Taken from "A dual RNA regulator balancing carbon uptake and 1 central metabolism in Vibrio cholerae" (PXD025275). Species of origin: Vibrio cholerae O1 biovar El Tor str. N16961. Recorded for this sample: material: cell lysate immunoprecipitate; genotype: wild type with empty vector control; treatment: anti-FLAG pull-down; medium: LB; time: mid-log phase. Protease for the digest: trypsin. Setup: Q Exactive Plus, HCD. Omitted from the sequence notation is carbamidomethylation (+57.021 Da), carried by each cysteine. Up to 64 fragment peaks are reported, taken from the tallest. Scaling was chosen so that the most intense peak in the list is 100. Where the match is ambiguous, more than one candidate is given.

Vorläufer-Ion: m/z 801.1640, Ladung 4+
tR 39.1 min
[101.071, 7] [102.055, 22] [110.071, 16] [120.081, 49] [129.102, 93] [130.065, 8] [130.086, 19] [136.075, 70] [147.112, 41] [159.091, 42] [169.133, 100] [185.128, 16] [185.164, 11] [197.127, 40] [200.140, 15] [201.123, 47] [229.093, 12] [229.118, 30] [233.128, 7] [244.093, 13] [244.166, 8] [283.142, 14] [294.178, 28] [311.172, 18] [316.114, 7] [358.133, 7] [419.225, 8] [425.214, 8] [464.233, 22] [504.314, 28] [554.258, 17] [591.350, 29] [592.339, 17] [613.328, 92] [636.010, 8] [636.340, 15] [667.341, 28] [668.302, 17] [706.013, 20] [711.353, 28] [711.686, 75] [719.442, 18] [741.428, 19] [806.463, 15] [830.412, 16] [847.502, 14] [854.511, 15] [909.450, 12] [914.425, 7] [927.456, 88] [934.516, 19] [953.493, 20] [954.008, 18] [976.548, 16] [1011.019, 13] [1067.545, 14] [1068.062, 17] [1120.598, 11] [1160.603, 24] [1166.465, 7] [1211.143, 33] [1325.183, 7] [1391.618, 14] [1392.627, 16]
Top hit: PVNNENLTSVLDARPFELSEEQKSPLFK
Probability: 0.99
Other contenders: nothing close
Molecular formula: C142H225N37O47; Calculated monoisotopic mass: 3200.6354 Da; Bonds covered: 17 of 27; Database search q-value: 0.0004; From protein: Acyl protein synthase/acyl-CoA reductase RfbN (VC_0251, Q9KV99); Position in protein: 2-29; Stretches of unproven order: P1-V2, S9-V10, A13-E20, P25-L26
Peak labels: 101.071 -> Imm-Q; 102.055 -> Imm-E; 120.081 -> Imm-F; 129.102 -> y1-18; 130.086 -> y1-17; 147.112 -> y1; 169.133 -> a2; 197.127 -> b2; 294.178 -> y2; 311.172 -> b3; 358.133 -> int. NNE; 425.214 -> b4; 504.314 -> y4; 554.258 -> b5; 591.350 -> y5; 636.010 -> y16^3; 636.340 -> y16^3 isotope; 668.302 -> b6; 719.442 -> y6; 847.502 -> y7; 953.493 -> y16^2; 976.548 -> y8; 1011.019 -> y17^2; 1067.545 -> y18^2; 1160.603 -> y20^2; 1211.143 -> y21^2